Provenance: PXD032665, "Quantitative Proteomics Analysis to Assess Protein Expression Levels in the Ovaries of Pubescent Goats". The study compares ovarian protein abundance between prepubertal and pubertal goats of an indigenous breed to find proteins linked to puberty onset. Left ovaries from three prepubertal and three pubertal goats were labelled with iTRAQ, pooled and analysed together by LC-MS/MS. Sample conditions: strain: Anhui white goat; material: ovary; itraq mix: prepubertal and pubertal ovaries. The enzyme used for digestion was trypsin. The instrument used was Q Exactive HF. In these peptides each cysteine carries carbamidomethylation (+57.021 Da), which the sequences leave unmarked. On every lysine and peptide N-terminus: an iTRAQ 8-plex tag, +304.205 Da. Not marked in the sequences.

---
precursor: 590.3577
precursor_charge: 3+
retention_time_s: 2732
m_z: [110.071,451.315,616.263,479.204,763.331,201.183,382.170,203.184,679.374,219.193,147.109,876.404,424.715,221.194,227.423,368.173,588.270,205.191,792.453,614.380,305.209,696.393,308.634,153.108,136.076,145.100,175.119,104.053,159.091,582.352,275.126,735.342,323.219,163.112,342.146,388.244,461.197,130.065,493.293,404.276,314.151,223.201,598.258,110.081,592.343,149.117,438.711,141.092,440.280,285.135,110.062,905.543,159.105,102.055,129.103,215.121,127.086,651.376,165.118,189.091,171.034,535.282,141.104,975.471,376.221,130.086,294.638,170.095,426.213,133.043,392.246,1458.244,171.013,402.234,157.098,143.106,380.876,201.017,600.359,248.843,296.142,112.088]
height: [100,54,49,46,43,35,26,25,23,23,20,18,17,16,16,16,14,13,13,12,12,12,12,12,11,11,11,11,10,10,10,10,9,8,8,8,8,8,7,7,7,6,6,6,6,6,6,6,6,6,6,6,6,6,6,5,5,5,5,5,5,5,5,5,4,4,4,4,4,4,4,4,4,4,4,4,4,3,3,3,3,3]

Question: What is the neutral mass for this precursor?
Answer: Taking the proton mass 1.00728 off the m/z and then multiplying by 3 gives 1768.051 Da.

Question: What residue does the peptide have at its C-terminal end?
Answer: That is lysine (K).

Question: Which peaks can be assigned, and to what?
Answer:
| m/z | ion |
|---|---|
| 451.315 | y1 +K |
| 614.380 | y2 +Y |
| 376.221 | y3²⁺ +H |
| 392.246 | b1 +S |
| 493.293 | b2 +T |
| 679.374 | b3 +W |
| 792.453 | b4 +L |
| 905.543 | b5 +I |
| 651.376 | a3 |
| 110.071 | imm H |
| 136.076 | imm Y |
| 159.091 | imm W |

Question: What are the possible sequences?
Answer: STWLILHYK
Match confidence: 99%

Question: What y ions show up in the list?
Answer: y1, y2 and y3.

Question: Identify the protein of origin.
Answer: Cytochrome b5 (CYB5A, A0A8C2RP91), residues 25 to 33 (other genes whose proteins hold it: 1).